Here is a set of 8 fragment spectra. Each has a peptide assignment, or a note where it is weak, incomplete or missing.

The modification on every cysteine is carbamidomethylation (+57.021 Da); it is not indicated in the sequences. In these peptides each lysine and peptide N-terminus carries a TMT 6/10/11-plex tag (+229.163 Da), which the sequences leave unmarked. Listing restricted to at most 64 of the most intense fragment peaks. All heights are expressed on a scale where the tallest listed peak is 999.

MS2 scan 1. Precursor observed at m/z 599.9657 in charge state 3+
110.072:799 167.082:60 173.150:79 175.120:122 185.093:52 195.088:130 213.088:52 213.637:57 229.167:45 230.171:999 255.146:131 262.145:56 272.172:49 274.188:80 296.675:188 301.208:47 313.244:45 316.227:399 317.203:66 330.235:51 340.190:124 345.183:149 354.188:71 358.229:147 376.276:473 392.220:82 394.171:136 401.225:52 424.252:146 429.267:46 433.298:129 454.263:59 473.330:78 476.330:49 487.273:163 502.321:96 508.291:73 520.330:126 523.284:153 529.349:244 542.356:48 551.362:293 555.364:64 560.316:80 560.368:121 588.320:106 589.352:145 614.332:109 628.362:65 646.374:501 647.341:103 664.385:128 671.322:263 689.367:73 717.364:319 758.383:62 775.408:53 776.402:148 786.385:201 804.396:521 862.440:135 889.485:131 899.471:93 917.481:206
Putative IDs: {"QETESLHGS(ph)SGK": "good, 95%", "QETESLHGSS(ph)GK": "speculative, 5%"}
Calculated mass: 1796.8712 Da
Peak annotations (best match):
immonium H 110.07
HG internal 195.09
tag ion 230.17
a1+ 330.24
b1+ 358.23
y1+ 376.28
y6-H3PO4++ 392.22
y2+ 433.30
b2+ 487.27
y3-H2O+ 502.32
y3+ 520.33
b3+ 588.32
y4-H3PO4+ 589.35
y5-H3PO4+ 646.37
a4+ 689.37
b4+ 717.36
a5+ 776.40
b5-H2O+ 786.39
b5+ 804.40
a6+ 889.49
b6-H2O+ 899.47
b6+ 917.48

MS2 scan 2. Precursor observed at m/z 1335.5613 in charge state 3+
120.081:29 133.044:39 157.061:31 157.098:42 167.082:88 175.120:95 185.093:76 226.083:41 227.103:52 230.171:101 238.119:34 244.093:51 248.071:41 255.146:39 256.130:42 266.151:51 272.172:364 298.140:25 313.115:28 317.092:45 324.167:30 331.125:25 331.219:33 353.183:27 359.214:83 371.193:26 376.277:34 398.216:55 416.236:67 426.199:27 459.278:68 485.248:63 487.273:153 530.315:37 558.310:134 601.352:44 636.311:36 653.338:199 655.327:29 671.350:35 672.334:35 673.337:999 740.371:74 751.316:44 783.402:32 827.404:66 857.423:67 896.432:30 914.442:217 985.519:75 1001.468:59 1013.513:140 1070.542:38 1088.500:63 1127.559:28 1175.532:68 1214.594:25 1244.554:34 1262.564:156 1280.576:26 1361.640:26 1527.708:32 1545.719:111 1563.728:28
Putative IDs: {"EGAADPSGVGGSCSSSSSCSSFAPSVSSSSSSSPASGS(ph)PR": "firm, 99%"}
Calculated mass: 4003.6524 Da
Peak annotations:
immonium F 120.08
immonium C(cam) 133.04
GV internal 157.10
PS-H2O internal 167.08
y1+ 175.12
PS internal 185.09
tag ion 230.17
APS-H2O internal 238.12
SC internal 248.07
y2-NH3+ 255.15
APS internal 256.13
y2+ 272.17
a1+ 331.22
b1+ 359.21
PSVS internal 371.19
b2+ 416.24
a3+ 459.28
y5-H3PO4+ 485.25
b3+ 487.27
a4+ 530.32
b4+ 558.31
y7-H3PO4+ 653.34
b5-H2O+ 655.33
b5+ 673.34
y8-H3PO4+ 740.37
y7+ 751.32
y9-H3PO4+ 827.40
b7+ 857.42
b8-H2O+ 896.43
b8+ 914.44
a9+ 985.52
y11-H3PO4+ 1001.47
b9+ 1013.51
b10+ 1070.54
y12-H3PO4+ 1088.50
b11+ 1127.56
y13-H3PO4+ 1175.53
b12+ 1214.59
y14-H3PO4+ 1262.56
y15-H3PO4+ 1361.64
y17-H3PO4+ 1545.72

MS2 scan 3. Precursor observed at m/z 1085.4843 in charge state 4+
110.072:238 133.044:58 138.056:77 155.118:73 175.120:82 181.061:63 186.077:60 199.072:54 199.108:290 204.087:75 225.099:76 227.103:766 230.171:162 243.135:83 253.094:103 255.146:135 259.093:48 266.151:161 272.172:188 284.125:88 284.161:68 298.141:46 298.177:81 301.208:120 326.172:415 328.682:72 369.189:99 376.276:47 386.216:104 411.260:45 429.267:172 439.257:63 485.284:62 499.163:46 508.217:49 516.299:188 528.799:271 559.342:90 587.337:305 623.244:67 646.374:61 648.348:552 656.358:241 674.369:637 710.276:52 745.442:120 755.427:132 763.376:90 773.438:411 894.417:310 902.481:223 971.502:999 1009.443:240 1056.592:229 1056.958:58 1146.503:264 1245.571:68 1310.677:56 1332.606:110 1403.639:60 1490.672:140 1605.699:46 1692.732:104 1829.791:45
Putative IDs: {"AQSASVES(ph)IPEVLEECTSPADHSDSASVHDMDYVNPR": "tentative, 60%", "AQSASVESIPEVLEECTS(ph)PADHSDSASVHDMDYVNPR": "speculative, 35%"}
Peak annotations (best match):
immonium H 110.07
immonium C(cam) 133.04
y1+ 175.12
PE-CO internal 199.11
HS internal 225.10
PE internal 227.10
tag ion 230.17
LE internal 243.14
DH internal 253.09
y2-NH3+ 255.15
EE internal 259.09
y2+ 272.17
PAD internal 284.13
b1+ 301.21
PEV internal 326.17
y3-NH3+ 369.19
y3+ 386.22
b2-H2O+ 411.26
b2+ 429.27
IPEV internal 439.26
y4+ 485.28
HDMD internal 499.16
PADHS internal 508.22
b3+ 516.30
a4+ 559.34
b4+ 587.34
PADHSD internal 623.24
a5+ 646.37
y5+ 648.35
b5-H2O+ 656.36
b5+ 674.37
a6+ 745.44
b6-H2O+ 755.43
y6+ 763.38
b6+ 773.44
y7+ 894.42
b7+ 902.48
b8-H3PO4+ 971.50
y8+ 1009.44
y19++ 1056.96
y9+ 1146.50
y10+ 1245.57
b11-H3PO4+ 1310.68
y11+ 1332.61
y12+ 1403.64
y13+ 1490.67
y14+ 1605.70
y15+ 1692.73
y16+ 1829.79

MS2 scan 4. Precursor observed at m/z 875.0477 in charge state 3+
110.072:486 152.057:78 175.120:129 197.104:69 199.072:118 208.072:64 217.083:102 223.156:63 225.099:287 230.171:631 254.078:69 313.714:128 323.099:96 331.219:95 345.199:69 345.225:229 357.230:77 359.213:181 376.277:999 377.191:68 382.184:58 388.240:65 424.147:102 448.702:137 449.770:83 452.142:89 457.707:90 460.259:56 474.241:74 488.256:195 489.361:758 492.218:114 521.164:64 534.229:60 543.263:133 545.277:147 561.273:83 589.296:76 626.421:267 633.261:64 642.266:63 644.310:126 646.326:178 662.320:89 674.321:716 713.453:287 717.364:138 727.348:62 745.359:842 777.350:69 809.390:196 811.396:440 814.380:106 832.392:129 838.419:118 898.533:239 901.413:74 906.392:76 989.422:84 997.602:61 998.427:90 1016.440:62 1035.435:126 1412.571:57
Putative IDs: {"EEGEASS(ph)DS(ph)ESEVGQSHIK": "speculative, 35%", "EEGEASSDS(ph)ES(ph)EVGQSHIK": "speculative, 35%", "EEGEASS(ph)DSES(ph)EVGQSHIK": "speculative, 25%"}
Peak annotations (best match):
immonium H 110.07
SH-CO internal 197.10
ES-H2O internal 199.07
ES internal 217.08
SH internal 225.10
tag ion 230.17
y3++ 313.71
a1+ 331.22
y4++ 357.23
b1+ 359.21
y1+ 376.28
y6++ 449.77
a2+ 460.26
b2+ 488.26
y2+ 489.36
b3+ 545.28
y3+ 626.42
a4+ 646.33
b4+ 674.32
y4+ 713.45
a5+ 717.36
b5-H2O+ 727.35
b5+ 745.36
b6-H2O+ 814.38
b6+ 832.39
y6+ 898.53
b7-H3PO4+ 901.41
y7+ 997.60
b8-H3PO4+ 1016.44

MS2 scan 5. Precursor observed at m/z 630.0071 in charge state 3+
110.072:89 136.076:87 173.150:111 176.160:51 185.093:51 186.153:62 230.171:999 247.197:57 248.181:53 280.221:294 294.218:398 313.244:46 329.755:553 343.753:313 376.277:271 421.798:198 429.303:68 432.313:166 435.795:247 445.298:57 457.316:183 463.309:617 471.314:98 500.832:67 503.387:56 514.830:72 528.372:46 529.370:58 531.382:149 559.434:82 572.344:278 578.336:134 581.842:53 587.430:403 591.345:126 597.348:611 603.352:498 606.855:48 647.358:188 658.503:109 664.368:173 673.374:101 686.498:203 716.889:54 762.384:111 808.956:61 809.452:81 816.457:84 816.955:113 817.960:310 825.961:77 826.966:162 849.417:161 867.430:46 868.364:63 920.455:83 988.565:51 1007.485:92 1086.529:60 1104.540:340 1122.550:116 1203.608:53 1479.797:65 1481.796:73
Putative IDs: {"KVPSASDS(ph)DSK": "firm, 99%"}
Calculated mass: 1886.9959 Da
Peak annotations:
PS internal 185.09
tag ion 230.17
b1++ 294.22
b2++ 343.75
y1+ 376.28
b4++ 435.80
y2-H2O+ 445.30
y2+ 463.31
b5++ 471.31
b6++ 514.83
a1+ 559.43
b7++ 572.34
y3+ 578.34
b1+ 587.43
precursor-H3PO4+++ 597.35
b8-H3PO4++ 606.86
y4-H3PO4+ 647.36
a2+ 658.50
b9-H3PO4++ 664.37
b2+ 686.50
y5-H3PO4+ 762.38
y6-H3PO4+ 849.42
y7-H3PO4+ 920.46
y8-H3PO4+ 1007.49
y9-H3PO4+ 1104.54
y10-H3PO4+ 1203.61

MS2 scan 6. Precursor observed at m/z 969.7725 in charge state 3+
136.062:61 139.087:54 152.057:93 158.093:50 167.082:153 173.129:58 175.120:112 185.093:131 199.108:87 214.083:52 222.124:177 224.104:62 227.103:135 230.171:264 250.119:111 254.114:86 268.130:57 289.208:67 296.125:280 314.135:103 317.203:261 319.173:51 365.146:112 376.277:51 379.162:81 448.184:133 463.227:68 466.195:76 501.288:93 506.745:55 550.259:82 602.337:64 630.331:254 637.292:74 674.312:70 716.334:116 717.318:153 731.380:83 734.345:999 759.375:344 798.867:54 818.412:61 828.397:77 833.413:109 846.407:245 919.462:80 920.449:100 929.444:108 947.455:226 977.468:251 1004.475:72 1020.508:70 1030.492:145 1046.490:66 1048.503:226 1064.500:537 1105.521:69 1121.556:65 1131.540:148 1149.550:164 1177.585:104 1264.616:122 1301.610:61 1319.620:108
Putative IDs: {"SPSEESTTTTS(ph)PESISGSVPSSGSSGR": "good, 90%", "SPSEESTTTT(ph)SPESISGSVPSSGSSGR": "speculative, 5%"}
Calculated mass: 2906.2869 Da
Peak annotations (best match):
y1-NH3+ 158.09
PS-H2O internal 167.08
y1+ 175.12
PS internal 185.09
PE-CO internal 199.11
PE internal 227.10
tag ion 230.17
a1+ 289.21
PSE-H2O internal 296.13
PSE internal 314.14
b1+ 317.20
y3+ 319.17
y5+ 463.23
b3+ 501.29
y6+ 550.26
a4+ 602.34
b4+ 630.33
y7+ 637.29
y8-H2O+ 716.33
y8-NH3+ 717.32
a5+ 731.38
y8+ 734.35
b5+ 759.38
a6+ 818.41
b6-H2O+ 828.40
y9+ 833.41
b6+ 846.41
a7+ 919.46
y10+ 920.45
b7-H2O+ 929.44
b7+ 947.46
y11+ 977.47
a8+ 1020.51
b8-H2O+ 1030.49
y12-H2O+ 1046.49
b8+ 1048.50
y12+ 1064.50
a9+ 1121.56
b9-H2O+ 1131.54
b9+ 1149.55
y13+ 1177.59
y14+ 1264.62
b11-H3PO4+ 1319.62

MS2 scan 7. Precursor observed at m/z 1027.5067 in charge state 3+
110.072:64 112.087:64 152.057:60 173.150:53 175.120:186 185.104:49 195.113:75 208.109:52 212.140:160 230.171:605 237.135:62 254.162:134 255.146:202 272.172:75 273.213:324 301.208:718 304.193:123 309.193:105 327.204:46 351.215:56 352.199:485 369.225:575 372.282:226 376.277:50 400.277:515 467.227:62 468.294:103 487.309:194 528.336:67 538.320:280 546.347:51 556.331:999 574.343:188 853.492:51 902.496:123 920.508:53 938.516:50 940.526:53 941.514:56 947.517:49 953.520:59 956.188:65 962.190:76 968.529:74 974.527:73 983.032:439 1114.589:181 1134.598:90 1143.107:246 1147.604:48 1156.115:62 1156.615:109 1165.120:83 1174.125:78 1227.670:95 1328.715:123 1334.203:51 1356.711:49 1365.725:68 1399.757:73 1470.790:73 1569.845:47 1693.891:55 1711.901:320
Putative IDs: {"AVSS(ph)PPTS(ph)PRPGSAATISSSASNIVPPR": "fair, 75%", "AVSSPPT(ph)S(ph)PRPGSAATISSSASNIVPPR": "speculative, 20%"}
Peak annotations (best match):
immonium R-NH3 112.09
y1+ 175.12
PP internal 195.11
tag ion 230.17
y2-H2O+ 254.16
y2-NH3+ 255.15
y2+ 272.17
a1+ 273.21
b1+ 301.21
NIV internal 327.20
y3-H2O+ 351.22
y3-NH3+ 352.20
y3+ 369.23
a2+ 372.28
b2+ 400.28
y4+ 468.29
b3+ 487.31
b4-H3PO4+ 556.33
y8+ 853.49
y9+ 940.53
y9+ 13C 941.51
y20-NH3++ 974.53
y20++ 983.03
y11+ 1114.59
y24-H3PO4++ 1165.12
y12+ 1227.67
y13+ 1328.72
y14+ 1399.76
y15+ 1470.79
y18-H2O+ 1693.89
y18+ 1711.90

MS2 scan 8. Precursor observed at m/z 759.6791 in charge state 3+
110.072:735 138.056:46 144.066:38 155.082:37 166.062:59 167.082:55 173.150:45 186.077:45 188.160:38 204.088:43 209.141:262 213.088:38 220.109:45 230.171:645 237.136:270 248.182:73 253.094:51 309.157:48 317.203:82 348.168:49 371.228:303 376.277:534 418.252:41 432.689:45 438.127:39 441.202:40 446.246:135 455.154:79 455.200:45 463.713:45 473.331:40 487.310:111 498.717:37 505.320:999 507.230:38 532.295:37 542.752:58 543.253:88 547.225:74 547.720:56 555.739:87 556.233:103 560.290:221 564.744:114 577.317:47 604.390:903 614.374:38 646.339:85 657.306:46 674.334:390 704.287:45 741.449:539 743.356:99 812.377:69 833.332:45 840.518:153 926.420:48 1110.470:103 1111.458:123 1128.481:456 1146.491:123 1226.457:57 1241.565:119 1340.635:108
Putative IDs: {"SENNS(ph)S(ph)NSDIVHVEK": "speculative, 35%", "SENNS(ph)SNS(ph)DIVHVEK": "speculative, 30%", "SENNSS(ph)NS(ph)DIVHVEK": "speculative, 30%"}
Peak annotations (best match):
immonium H 110.07
VH-CO internal 209.14
tag ion 230.17
VH internal 237.14
b1+ 317.20
y4++ 371.23
y1+ 376.28
a2+ 418.25
b2+ 446.25
y2-H2O+ 487.31
y2+ 505.32
a3+ 532.30
b3+ 560.29
y3+ 604.39
a4+ 646.34
b4-NH3+ 657.31
b4+ 674.33
y4+ 741.45
b5-H3PO4+ 743.36
y5+ 840.52
b9-H3PO4+ 1226.46

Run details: Biological source: Mus musculus. The study examines signaling changes underlying beta-cell dysfunction in obese diabetic db/db mice and their recovery toward a normal phenotype when moved from a hyperglycemic to a euglycemic environment. Pancreatic islets from db/db and wild-type mice were profiled by TMT-based quantitative phosphoproteomics and sialylated N-glycopeptide proteomics.